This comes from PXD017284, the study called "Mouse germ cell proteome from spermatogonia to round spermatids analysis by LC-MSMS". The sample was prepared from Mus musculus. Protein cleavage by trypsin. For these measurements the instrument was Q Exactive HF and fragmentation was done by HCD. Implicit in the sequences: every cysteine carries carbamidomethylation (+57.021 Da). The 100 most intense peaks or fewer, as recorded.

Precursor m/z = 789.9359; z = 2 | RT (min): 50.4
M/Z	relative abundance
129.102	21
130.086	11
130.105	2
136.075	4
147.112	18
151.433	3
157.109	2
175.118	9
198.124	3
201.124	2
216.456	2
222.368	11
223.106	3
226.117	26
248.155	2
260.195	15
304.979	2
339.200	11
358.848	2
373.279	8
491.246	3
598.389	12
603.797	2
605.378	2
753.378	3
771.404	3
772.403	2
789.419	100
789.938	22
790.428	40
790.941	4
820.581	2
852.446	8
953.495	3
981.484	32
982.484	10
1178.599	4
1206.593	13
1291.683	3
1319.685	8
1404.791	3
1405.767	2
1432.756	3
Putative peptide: RPWQGQVEPQLLK, probability 99%
Mods: none | Chemical formula: C72H115N21O19 | Calculated monoisotopic mass: 1577.8678 Da | Precursor mass error: -6.7 ppm | Explained intensity: 54% | Backbone bonds with an ion: 6 of 12 | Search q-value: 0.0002 | Order not shown by the fragments: R1-Q6, P9-Q10
Labelled peaks: y1-H2O 129.102, y1-NH3 130.086, y1-H2O+i 130.105, y1 147.112, int(PQ-CO) 198.124, int(PQ) 226.117, y2 260.195, int(PQL) 339.200, y3 373.279, b8(2+) 491.246, y5 598.389, b10(2+) 603.797, b6 753.378, precursor(2+) 789.938, b7 852.446, a8 953.495, b8 981.484, b8+i 982.484, a10 1178.599, b10 1206.593, a11 1291.683, b11 1319.685, b12 1432.756